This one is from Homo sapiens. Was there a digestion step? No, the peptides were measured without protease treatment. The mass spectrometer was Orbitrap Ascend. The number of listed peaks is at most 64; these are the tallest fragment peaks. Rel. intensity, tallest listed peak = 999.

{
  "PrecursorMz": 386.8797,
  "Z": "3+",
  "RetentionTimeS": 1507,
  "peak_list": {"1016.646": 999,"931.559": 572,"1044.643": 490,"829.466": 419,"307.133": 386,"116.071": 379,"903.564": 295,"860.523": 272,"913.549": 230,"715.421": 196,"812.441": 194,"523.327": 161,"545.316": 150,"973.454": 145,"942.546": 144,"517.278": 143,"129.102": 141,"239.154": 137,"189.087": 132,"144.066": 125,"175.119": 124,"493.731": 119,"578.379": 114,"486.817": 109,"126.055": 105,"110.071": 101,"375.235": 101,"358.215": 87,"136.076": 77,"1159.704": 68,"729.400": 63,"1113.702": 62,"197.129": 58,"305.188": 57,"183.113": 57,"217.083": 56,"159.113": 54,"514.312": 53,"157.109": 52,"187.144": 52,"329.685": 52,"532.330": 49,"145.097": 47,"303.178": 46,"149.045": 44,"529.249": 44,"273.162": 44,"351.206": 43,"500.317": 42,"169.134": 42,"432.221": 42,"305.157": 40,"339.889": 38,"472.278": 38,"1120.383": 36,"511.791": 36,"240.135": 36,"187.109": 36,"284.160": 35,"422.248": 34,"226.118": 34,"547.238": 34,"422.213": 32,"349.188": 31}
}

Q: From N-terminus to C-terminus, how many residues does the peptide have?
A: It has 10 residues.

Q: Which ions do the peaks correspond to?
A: 175.119 (y1 +R) | 303.178 (y2 +Q) | 545.316 (y4 +NK) | 273.162 (y4^2+) | 715.421 (y6 +GL) | 358.215 (y6^2+) | 829.466 (y7 +N) | 942.546 (y8 +I) | 217.083 (b2 +DT) | 157.109 (y1-H2O) | 812.441 (y7-NH3) | 189.087 (a2)

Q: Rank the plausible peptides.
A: DTINGLNKQR [firm]